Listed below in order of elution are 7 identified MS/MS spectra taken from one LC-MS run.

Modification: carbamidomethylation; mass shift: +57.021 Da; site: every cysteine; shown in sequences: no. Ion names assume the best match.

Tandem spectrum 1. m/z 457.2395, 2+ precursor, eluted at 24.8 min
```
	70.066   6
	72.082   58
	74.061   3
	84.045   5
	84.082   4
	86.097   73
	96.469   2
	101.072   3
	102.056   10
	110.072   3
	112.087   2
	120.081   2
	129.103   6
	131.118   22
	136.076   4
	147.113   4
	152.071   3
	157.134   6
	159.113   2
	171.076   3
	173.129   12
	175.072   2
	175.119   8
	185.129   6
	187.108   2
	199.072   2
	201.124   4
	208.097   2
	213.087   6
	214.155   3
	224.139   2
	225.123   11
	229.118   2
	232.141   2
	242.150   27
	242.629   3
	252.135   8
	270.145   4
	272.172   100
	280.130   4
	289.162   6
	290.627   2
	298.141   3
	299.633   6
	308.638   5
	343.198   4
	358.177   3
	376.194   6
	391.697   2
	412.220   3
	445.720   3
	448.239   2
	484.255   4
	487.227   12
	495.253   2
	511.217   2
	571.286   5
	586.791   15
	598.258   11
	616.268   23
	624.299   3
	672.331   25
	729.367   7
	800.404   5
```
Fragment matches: y1 (175.119), y2 (272.172), y4 (484.255), y4²⁺ (242.629), y5 (571.286), y6 (672.331), b2 (242.150), b3 (343.198), y7-H2O²⁺ (391.697), b2-H2O (224.139), b2-NH3 (225.123), b4-H2O (412.220), b6-H2O (624.299), a2 (214.155), parent-H2O²⁺ (448.239), internal-PD (213.087), immonium P (70.066), immonium T (74.061), immonium Q-NH3 (84.045), immonium L/I (86.097), immonium Q (101.072), immonium R-NH3 (112.087)
Shortlist: {"LQTSPDPR": "99%"}
Mass error: -2.2 ppm
Intensity explained: 51%
Order not fixed by the main ion series: L1-Q2, P5-D6

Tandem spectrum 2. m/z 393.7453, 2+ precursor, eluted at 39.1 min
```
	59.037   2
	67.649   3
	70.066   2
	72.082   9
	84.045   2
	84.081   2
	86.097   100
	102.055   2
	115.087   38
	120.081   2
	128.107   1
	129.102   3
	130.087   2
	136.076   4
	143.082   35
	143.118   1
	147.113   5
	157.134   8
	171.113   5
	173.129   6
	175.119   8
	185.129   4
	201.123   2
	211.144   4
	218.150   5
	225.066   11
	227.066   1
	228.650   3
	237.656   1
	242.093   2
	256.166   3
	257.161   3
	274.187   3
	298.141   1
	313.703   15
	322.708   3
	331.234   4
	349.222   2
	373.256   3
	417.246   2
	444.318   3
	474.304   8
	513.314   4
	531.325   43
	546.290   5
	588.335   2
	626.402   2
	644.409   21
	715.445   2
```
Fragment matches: y1 (175.119), y2 (274.187), y3 (373.256), y4 (474.304), y4²⁺ (237.656), y5 (531.325), y6 (644.409), y6²⁺ (322.708), y7 (715.445), b2 (143.082), b3 (256.166), y2-NH3 (257.161), y4-H2O²⁺ (228.650), y5-H2O (513.314), y6-H2O (626.402), y6-H2O²⁺ (313.703), y7-H2O²⁺ (349.222), a2 (115.087), internal-LG-CO (143.118), internal-AL-CO (157.134), internal-LG (171.113), internal-TV-CO (173.129), internal-AL (185.129), internal-TV (201.123), immonium V (72.082), immonium L/I (86.097)
Shortlist: {"AALGTVVR": "99%"}
Mass error: +0.1 ppm
Intensity explained: 83%
Order not fixed by the main ion series: none

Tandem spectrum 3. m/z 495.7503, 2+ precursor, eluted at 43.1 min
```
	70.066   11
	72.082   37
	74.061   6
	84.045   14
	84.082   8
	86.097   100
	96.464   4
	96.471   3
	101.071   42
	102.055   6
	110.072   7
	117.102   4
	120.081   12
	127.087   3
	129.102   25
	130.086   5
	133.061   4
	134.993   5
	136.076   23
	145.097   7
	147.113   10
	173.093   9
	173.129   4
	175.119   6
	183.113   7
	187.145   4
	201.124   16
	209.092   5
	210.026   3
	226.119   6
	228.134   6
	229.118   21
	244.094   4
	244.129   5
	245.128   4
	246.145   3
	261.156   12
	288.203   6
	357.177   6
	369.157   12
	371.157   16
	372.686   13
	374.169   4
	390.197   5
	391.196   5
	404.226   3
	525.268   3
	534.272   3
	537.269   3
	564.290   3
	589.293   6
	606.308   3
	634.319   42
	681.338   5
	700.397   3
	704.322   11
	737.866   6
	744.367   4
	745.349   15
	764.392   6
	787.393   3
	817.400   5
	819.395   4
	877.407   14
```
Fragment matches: y1 (147.113), y2 (261.156), y3 (390.197), y4 (537.269), y5 (634.319), y7 (877.407), b2 (229.118), b3 (357.177), y1-H2O (129.102), y1-NH3 (130.086), y2-NH3 (244.129), y6-H2O (744.367), y6-NH3 (745.349), y6-H2O²⁺ (372.686), a2 (201.124), internal-QP (226.119), internal-DQ (244.094), internal-PF (245.128), internal-PFE (374.169), immonium P (70.066), immonium E-H2O (84.045), immonium K-NH3 (84.082), immonium L/I (86.097), immonium Q (101.071), immonium E (102.055), immonium F (120.081)
Shortlist: {"LDQPFENK": "99%"}
Mass error: +4.3 ppm
Intensity explained: 62%
Order not fixed by the main ion series: none

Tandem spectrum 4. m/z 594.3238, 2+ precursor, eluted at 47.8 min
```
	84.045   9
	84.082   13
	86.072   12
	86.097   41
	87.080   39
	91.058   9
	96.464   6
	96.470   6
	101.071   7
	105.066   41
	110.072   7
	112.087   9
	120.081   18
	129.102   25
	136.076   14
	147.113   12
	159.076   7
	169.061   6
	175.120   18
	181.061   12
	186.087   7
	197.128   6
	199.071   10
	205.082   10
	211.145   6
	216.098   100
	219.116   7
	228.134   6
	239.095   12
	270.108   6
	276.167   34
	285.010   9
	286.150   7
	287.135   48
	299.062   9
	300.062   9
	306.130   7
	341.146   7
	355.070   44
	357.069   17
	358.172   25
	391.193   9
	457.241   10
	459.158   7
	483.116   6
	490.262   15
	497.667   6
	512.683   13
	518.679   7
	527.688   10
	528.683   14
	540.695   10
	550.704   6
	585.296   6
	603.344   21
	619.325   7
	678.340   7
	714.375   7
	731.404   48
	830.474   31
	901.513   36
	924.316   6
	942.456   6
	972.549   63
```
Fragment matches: y1 (175.120), y2 (276.167), y3 (391.193), y4 (490.262), y5 (603.344), y6 (731.404), y7 (830.474), y8 (901.513), y9 (972.549), b2 (216.098), b3 (287.135), b4 (358.172), b5 (457.241), b6 (585.296), y6-NH3 (714.375), b2-NH3 (199.071), b3-NH3 (270.108), b4-NH3 (341.146), internal-VQ (228.134), immonium Q-NH3 (84.045), immonium L/I (86.097), immonium Q (101.071), immonium R-NH3 (112.087)
Shortlist: {"SQAAVQIVDTR": "99%"}
Mass error: +2.1 ppm
Intensity explained: 54%
Order not fixed by the main ion series: S1-Q2

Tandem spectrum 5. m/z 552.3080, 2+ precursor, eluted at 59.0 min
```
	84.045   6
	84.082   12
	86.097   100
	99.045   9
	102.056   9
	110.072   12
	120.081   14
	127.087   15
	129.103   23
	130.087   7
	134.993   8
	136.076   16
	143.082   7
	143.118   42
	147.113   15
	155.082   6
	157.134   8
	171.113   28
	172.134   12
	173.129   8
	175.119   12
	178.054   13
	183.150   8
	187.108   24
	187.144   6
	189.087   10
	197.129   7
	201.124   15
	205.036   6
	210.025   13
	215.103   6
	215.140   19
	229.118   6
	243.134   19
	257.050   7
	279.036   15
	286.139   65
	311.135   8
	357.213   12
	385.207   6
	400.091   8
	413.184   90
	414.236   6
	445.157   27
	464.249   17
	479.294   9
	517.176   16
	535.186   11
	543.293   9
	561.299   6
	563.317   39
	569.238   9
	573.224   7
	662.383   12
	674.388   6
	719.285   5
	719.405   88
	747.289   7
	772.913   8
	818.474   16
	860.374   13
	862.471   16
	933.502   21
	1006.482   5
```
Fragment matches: y1 (175.119), y4 (464.249), y5 (563.317), y6 (662.383), y7 (719.405), y8 (818.474), y9 (933.502), b2 (171.113), b3 (286.139), b4 (385.207), a2 (143.118), a4 (357.213), internal-VS (187.108), internal-ST (189.087), internal-LD-CO (201.124), internal-DV (215.103), internal-LD (229.118), immonium L/I (86.097)
Shortlist: {"GLDVGVVSTTR": "99%"}
Mass error: +2.9 ppm
Intensity explained: 48%
Order not fixed by the main ion series: G1-L2, S8-T10

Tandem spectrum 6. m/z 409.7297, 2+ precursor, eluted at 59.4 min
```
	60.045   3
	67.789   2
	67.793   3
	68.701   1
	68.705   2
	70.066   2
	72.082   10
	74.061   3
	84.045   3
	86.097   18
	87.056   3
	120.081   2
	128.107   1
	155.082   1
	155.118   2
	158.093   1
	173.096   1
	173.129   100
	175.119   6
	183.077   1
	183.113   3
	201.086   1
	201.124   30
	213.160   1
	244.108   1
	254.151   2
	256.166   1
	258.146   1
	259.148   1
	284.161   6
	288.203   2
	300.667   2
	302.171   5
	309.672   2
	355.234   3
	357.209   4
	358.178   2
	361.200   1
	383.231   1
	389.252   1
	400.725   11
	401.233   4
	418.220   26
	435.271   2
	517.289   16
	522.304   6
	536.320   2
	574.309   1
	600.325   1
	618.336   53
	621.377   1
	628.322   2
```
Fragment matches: y1 (175.119), y2 (361.200), y3 (418.220), y4 (517.289), y4²⁺ (259.148), y5 (618.336), y5²⁺ (309.672), b2 (201.124), b3 (302.171), y1-NH3 (158.093), y5-H2O (600.325), y5-H2O²⁺ (300.667), y6-H2O²⁺ (357.209), b2-H2O (183.113), b3-H2O (284.161), b4-H2O (383.231), a1 (60.045), a2 (173.129), parent-H2O²⁺ (400.725), internal-GW (244.108), internal-TVG (258.146), immonium V (72.082), immonium T (74.061), immonium L/I (86.097)
Shortlist: {"SLTVGWR": "98%"}
Mass error: +0.3 ppm
Intensity explained: 85%
Order not fixed by the main ion series: S1-L2

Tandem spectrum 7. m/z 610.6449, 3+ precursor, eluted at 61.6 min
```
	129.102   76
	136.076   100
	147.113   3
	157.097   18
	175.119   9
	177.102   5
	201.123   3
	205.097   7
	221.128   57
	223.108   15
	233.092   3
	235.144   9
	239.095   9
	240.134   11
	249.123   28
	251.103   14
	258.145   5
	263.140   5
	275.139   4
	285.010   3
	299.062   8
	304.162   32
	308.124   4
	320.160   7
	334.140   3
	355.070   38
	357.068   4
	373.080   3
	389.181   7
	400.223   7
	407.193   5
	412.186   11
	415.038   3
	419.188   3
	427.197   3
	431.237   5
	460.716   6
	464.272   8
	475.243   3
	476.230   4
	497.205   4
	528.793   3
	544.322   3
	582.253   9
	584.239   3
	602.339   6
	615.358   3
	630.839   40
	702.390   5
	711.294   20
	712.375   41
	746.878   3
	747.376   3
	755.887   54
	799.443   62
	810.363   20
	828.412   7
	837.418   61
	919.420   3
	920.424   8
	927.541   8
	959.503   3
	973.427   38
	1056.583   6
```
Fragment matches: y1 (175.119), y3 (431.237), y4 (544.322), y5 (615.358), y6 (702.390), y7 (799.443), y7²⁺ (400.223), y8 (927.541), y8²⁺ (464.272), y9 (1056.583), y9²⁺ (528.793), y11²⁺ (630.839), y12²⁺ (712.375), y13²⁺ (755.887), y14²⁺ (837.418), b2 (157.097), b3 (320.160), b4 (407.193), b15²⁺ (828.412), y13-H2O²⁺ (746.878), y13-NH3²⁺ (747.376), b4-H2O (389.181), a2 (129.102), internal-GF-CO (177.102), internal-GF (205.097), internal-YS-CO (223.108), internal-YS-H2O (233.092), internal-VY-CO (235.144), internal-EK-H2O (240.134), internal-YS (251.103), internal-EK (258.145), internal-VY (263.140), internal-SYG (308.124), internal-GFE (334.140), internal-YGFE (497.205), immonium Y (136.076)
Shortlist: {"GVYSYGFEKPSAIQQR": "99%"}
Mass error: +1.1 ppm
Intensity explained: 65%
Order not fixed by the main ion series: G1-V2, G6-F7
Probably co-isolated: TFYVEYDER, charge 2, m/z 611.27; its peaks: b2 (249.123), y2 (304.162), b3 (412.186), y3 (419.188), y4 (582.253), y5 (711.294), y6 (810.363), y7 (973.427)

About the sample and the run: The study covers Caenorhabditis briggsae and Pristionchus pacificus. The study tests whether the nematode GTSF-1 binds the RNA-dependent RNA polymerase RRF-3, rather than PIWI, across nematode species, and maps the binding domain. Immunoprecipitation with mass spectrometry of GTSF-1 from gravid adult lysates of C. briggsae and P. pacificus was compared with rabbit IgG control pull-downs or gtsf-1 deletion animals, with 4 biological replicates. The sample: material: whole animals (gravid adults); genotype: wild type; treatment: IgG control (rabbit IgG); time: adult; extract: immunoprecipitation. For digestion, trypsin was used. Instrument: Q Exactive Plus (fragmentation by HCD).